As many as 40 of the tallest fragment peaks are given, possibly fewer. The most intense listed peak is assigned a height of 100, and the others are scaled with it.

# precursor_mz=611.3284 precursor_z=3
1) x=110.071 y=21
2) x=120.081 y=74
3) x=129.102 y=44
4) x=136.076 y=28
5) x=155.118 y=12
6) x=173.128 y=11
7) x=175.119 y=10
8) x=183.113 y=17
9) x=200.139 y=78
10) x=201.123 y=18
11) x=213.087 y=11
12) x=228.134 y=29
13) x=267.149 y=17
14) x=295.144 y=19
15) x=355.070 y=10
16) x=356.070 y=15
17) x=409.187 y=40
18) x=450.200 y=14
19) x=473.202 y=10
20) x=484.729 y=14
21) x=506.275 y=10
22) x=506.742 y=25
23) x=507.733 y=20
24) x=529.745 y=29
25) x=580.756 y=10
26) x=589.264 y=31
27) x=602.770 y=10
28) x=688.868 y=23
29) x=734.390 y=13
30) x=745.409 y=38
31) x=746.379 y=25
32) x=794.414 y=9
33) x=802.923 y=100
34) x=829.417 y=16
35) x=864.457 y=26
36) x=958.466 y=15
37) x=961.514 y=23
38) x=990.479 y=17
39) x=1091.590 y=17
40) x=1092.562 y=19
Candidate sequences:
- NLDIERPTYTNLNRL (0.65)
- other (0.35)
Observed mass: 1830.963 Da
Peak assignments: 136.076 imm(Y), 200.139 a2, 228.134 b2, 688.868 y11^2, 745.409 y12^2, 794.414 y13-17^2, 802.923 y13^2, 1091.590 y9

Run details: Sample organism: Bos taurus. Experimental condition: material: rod outer segment membranes. Digestion of the proteins employed trypsin. Instrument: Orbitrap Exploris 480; fragmentation: HCD.